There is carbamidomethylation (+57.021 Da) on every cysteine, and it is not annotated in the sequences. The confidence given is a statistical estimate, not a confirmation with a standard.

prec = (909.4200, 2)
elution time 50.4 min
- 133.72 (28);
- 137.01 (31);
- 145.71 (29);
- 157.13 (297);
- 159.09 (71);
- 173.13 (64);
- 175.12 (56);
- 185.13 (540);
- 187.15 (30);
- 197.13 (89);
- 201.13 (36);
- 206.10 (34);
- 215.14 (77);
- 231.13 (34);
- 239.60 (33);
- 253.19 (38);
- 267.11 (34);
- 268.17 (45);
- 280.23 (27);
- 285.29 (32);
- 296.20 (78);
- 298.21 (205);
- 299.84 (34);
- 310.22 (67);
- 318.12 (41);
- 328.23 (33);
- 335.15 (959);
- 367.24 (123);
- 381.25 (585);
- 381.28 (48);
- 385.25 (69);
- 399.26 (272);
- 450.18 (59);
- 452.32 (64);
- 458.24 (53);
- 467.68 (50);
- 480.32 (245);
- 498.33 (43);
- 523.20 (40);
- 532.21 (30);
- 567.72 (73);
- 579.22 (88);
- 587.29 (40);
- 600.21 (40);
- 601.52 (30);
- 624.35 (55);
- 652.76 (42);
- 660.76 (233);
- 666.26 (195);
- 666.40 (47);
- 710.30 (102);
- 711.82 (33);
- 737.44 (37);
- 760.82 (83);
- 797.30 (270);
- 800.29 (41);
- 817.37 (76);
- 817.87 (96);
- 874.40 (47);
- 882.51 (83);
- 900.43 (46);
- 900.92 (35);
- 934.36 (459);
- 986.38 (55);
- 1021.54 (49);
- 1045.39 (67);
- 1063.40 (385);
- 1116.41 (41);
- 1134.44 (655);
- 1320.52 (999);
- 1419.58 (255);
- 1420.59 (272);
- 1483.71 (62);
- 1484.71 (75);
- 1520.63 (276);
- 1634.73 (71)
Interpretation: ALLTVWAEHMSEDCR, 99%
Modified residues: only the fixed ones
Theoretical neutral mass: 1816.8236 Da
Error: +1.0 ppm
Intensity explained: 87%
Bond coverage: 13 of 14
Protein match: 60S ribosomal protein L3 (LOC113506956, A0A7E5WYP5)
Precursor neutral mass: 1816.825 Da
Assigned peaks: 157.13 a(2), 159.09 W immonium, 173.13 int. TV-CO, 175.12 y(1), 185.13 b(2), 187.15 int. LT-CO, 197.13 int. LT-H2O, 201.13 int. TV, 215.14 int. LT, 267.11 int. EH, 298.21 b(3), 310.22 int. LLT-H2O, 318.12 y(2)-NH3, 328.23 int. LLT, 335.15 y(2), 381.25 b(4)-H2O, 399.26 b(4), 450.18 y(3), 458.24 int. TVWA, 467.68 y(7)^2, 480.32 b(5)-H2O, 498.33 b(5), 523.20 y(8)-H2O^2, 532.21 y(8)^2, 567.72 y(9)^2, 579.22 y(4), 660.76 y(10)^2, 666.26 y(5), 666.40 b(6)-H2O, 710.30 y(11)^2, 737.44 b(7)-H2O, 760.82 y(12)^2, 797.30 y(6), 817.37 y(13)^2, 817.87 y(13)^2 13C, 900.92 parent-NH3^2, 934.36 y(7), 1021.54 b(9), 1045.39 y(8)-H2O, 1063.40 y(8), 1134.44 y(9), 1320.52 y(10), 1419.58 y(11), 1420.59 y(11) 13C, 1483.71 b(13), 1484.71 b(13) 13C, 1520.63 y(12)

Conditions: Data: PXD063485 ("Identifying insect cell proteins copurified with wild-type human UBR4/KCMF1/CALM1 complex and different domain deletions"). Species sampled: Trichoplusia ni. Sample details: strain: High Five cells; material: purified recombinant human UBR4/KCMF1/CALM1 complex with copurified insect proteins; extract: HisTrap affinity and size-exclusion purification. Protein digestion was performed with trypsin. Instrument: Orbitrap Exploris 480, HCD.